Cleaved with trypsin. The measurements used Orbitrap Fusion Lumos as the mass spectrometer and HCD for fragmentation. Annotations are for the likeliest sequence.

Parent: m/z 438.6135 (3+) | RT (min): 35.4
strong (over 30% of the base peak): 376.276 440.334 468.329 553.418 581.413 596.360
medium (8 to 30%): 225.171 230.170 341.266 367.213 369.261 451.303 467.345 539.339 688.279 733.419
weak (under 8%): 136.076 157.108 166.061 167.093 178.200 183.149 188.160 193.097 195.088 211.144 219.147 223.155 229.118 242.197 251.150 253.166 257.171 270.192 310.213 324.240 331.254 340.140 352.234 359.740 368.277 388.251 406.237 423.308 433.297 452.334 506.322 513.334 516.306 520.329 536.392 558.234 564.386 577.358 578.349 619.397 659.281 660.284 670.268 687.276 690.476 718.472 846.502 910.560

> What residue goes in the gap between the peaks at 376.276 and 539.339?
The peaks are 163.063 apart, matching tyrosine (Y) with residue mass 163.063.

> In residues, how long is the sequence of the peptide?
Its length is 9 residues.

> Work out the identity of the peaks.
376.276 is y1+ | 539.339 is y2+ | 596.360 is y3+ | 733.419 is y4+ | 367.213 is y4++ | 846.502 is y5+ | 270.192 is b2+ | 369.261 is b3+ | 468.329 is b4+ | 581.413 is b5+ | 718.472 is b6+ | 359.740 is b6++ | 388.251 is b7++ | 578.349 is y3-H2O+ | 253.166 is b2-NH3+ | 352.234 is b3-NH3+ | 451.303 is b4-NH3+ | 564.386 is b5-NH3+ | 242.197 is a2+ | 341.266 is a3+ | 440.334 is a4+ | 553.418 is a5+ | 690.476 is a6+ | 167.093 is int HG-CO | 195.088 is int HG | 223.155 is int LH-CO | 251.150 is int LH | 136.076 is Imm-Y | 230.170 is cleaved tag

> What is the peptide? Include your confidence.
RIVVLHGYK(tmt)
Estimated confidence: confident
Competing matches: nothing close

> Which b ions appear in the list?
b2, b3, b4, b5, b6 and b7.

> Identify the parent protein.
Cytochrome P450 2E1 (Cyp2e1, Q05421), residues 76 to 84.